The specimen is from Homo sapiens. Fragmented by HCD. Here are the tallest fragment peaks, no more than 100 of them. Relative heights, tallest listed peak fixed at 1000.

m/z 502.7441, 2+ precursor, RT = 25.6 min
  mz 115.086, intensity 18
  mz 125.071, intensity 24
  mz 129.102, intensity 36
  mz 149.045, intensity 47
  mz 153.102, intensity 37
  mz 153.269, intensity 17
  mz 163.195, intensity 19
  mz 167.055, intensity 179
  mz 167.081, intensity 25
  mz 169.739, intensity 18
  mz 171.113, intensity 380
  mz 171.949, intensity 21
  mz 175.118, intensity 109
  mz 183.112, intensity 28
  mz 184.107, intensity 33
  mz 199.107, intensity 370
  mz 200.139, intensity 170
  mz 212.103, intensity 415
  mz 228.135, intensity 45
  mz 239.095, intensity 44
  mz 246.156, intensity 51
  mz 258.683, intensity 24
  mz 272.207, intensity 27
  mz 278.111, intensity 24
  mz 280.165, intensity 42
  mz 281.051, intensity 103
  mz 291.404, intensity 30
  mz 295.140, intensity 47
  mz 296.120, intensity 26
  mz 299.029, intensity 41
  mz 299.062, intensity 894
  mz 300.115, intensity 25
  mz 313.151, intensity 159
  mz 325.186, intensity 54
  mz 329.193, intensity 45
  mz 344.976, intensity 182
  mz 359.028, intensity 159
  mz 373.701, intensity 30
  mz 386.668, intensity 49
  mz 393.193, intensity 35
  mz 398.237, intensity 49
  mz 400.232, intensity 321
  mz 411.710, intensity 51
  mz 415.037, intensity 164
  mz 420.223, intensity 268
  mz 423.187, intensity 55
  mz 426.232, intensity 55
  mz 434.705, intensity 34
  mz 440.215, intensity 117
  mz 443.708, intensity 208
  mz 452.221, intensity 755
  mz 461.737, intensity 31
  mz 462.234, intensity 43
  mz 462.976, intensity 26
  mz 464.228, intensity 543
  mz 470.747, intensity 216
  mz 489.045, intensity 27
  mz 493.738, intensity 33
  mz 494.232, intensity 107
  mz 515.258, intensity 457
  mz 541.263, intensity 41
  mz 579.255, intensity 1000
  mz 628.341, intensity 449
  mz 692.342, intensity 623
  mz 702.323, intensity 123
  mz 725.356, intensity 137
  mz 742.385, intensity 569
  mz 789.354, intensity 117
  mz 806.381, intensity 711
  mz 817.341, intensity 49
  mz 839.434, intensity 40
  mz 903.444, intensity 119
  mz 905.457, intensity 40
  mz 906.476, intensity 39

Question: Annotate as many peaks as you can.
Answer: 175.118 -> y1 +R; 246.156 -> y2 +A; 393.193 -> y3 +M(ox); 464.228 -> y4 +A; 579.255 -> y5 +D; 692.342 -> y6 +L; 806.381 -> y7 +N; 903.444 -> y8 +P; 452.221 -> y8++; 199.107 -> b2 +TP; 313.151 -> b3 +N; 426.232 -> b4 +L; 541.263 -> b5 +D; 329.193 -> y3-CH4SO; 400.232 -> y4-CH4SO; 515.258 -> y5-CH4SO; 628.341 -> y6-CH4SO; 742.385 -> y7-CH4SO; 789.354 -> y7-NH3; 839.434 -> y8-CH4SO; 420.223 -> y8-CH4SO++; 443.708 -> y8-NH3++; 295.140 -> b3-H2O; 296.120 -> b3-NH3; 171.113 -> a2; 398.237 -> a4; 470.747 -> p-CH4SO++; 493.738 -> p-H2O++; 494.232 -> p-NH3++; 184.107 -> int(PN-CO); 200.139 -> int(NL-CO); 212.103 -> int(PN); 228.135 -> int(NL); 325.186 -> int(PNL); 440.215 -> int(PNLD)

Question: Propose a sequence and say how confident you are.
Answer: TPNLDAM(ox)AR
Probability correct: 99%

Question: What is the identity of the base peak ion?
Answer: Assignment for m/z 579.255: y5, i.e. the last 5 residues (DAMAR), charge 1+.